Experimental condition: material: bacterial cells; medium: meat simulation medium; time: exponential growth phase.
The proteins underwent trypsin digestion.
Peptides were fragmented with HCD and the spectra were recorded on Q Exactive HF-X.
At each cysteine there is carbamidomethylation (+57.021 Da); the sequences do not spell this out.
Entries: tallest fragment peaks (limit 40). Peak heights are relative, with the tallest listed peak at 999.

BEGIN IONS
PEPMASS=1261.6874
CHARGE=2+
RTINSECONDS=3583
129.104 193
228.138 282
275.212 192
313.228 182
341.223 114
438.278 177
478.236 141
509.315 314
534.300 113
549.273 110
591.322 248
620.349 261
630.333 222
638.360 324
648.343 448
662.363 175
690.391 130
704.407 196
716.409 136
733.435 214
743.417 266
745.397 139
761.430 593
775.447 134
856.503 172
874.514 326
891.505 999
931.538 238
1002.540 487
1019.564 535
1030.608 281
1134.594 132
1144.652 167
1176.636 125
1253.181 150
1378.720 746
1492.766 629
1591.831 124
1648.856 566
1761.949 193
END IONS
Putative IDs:
- AVGLSGYLLGVNPFDQPGVEAYKK (confidence 99%)
Modifications: none | Intensity explained: 86% | From protein: Glucose-6-phosphate isomerase (pgi, A0A1D2LA04) | Protein positions: 403-426 | Observed mass: 2521.360 Da
Assignments:
275.212 y2 +KK
438.278 y3 +Y
509.315 y4 +A
638.360 y5 +E
891.505 y8 +PGV
1019.564 y9 +Q
1134.594 y10 +D
1378.720 y12 +PF
1492.766 y13 +N
1591.831 y14 +V
1648.856 y15 +G
1761.949 y16 +L
1176.636 y22 2+
228.138 b3 +AVG
341.223 b4 +L
648.343 b7 +SGY
761.430 b8 +L
874.514 b9 +L
931.538 b10 +G
1030.608 b11 +V
1144.652 b12 +N
129.104 y1-H2O
620.349 y5-H2O
1002.540 y9-NH3
630.333 b7-H2O
743.417 b8-H2O
856.503 b9-H2O
313.228 a4
733.435 a8
1253.181 precursor-NH3 2+